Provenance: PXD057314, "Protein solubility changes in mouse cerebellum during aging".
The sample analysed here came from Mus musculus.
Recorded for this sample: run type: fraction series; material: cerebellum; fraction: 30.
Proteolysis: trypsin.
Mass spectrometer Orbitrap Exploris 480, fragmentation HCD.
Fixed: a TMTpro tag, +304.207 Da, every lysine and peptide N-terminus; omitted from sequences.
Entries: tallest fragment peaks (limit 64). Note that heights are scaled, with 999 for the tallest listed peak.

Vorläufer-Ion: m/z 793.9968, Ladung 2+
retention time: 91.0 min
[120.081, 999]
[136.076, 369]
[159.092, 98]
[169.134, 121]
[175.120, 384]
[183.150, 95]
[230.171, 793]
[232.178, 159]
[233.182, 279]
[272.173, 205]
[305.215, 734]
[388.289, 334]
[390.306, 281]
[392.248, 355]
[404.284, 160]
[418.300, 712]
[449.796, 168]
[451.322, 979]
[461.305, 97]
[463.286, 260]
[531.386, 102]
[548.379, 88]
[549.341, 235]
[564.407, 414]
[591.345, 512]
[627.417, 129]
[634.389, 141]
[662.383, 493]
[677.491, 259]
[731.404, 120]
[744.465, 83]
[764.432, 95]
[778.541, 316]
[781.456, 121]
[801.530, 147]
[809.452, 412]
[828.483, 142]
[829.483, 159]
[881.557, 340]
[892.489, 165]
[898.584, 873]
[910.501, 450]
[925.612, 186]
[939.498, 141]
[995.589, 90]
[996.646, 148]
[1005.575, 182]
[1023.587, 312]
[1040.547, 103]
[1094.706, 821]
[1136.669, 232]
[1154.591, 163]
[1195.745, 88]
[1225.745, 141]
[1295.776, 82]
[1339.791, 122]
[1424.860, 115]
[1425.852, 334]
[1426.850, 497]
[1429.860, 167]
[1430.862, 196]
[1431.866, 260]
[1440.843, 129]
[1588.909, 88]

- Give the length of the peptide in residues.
  9 residues.

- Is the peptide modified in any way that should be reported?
  Negative.

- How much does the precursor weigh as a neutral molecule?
  Subtract 1.00728 from the m/z and multiply the result by 2: 1585.979 Da.

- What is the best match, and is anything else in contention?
  SAQAFTLLK - very strong

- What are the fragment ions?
  120.081 (Imm-F); 451.322 (y1); 305.215 (cleaved tag); 591.345 (b3); 662.383 (b4); 910.501 (b6); 564.407 (y2); 809.452 (b5); 392.248 (b1); 778.541 (y4); 1023.587 (b7); 463.286 (b2); 677.491 (y3); 1136.669 (b8); 925.612 (y5); 1005.575 (b7-H2O); 892.489 (b6-H2O); 996.646 (y6); 634.389 (a4); 781.456 (a5); 995.589 (a7); 1195.745 (y8)

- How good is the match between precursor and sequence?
  Error in ppm: +6.4 (calculated m/z 793.9917).

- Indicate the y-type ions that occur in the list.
  y1, y2, y3, y4, y5, y6 and y8.

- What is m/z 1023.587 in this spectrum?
  The peak at m/z 1023.587 is the ion b7, which here means the first 7 residues (SAQAFTL), charge 1+.